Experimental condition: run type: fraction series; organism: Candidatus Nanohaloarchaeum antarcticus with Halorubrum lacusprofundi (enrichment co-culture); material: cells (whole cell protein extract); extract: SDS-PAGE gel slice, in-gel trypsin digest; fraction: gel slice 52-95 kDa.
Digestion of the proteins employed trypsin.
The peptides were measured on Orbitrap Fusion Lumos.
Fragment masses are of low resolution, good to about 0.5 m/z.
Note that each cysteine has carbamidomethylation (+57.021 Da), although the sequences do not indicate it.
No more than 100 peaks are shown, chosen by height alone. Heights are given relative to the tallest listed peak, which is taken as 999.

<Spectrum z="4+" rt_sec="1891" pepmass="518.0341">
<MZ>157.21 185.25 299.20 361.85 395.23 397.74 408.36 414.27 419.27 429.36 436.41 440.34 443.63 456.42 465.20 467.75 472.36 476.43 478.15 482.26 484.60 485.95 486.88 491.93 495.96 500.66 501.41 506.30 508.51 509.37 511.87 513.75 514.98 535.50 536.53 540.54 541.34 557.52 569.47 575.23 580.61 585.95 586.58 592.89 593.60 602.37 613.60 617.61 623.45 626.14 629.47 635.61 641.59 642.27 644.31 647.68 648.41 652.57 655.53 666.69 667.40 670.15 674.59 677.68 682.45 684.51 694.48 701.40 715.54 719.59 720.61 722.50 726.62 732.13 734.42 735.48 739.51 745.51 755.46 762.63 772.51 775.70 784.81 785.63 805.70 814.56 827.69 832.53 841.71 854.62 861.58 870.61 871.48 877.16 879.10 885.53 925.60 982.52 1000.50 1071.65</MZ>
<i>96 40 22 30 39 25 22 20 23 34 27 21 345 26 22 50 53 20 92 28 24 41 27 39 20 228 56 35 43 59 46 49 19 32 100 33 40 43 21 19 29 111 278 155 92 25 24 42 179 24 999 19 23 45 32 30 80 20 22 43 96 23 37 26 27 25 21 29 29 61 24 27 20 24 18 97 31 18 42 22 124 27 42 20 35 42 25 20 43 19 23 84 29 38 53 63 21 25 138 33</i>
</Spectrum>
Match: AIEHRDYLADIGLREIGK (confident, 99%)
Modified residues: none; Molecular formula: C91H149N27O28; Monoisotopic mass: 2068.1065 Da; Precursor error: +0.4 ppm; Matched intensity: 42%; Bond coverage: 8 of 17; Measured neutral mass: 2068.107 Da; Order not fixed by the main ion series: A1-I2, H4-D6, Y7-L8, D10-I11, R14-K18
Peak annotations: a2 157.21, b2 185.25, b7++ or y8++ 443.63, y9++ 500.66, y10++ 536.53, y15+++ 585.95, y11++ or b10++ 592.89, y5 602.37, y16+++ 629.47, y6 715.54, b6 722.50, y7 772.51, y9 1000.50, y10 1071.65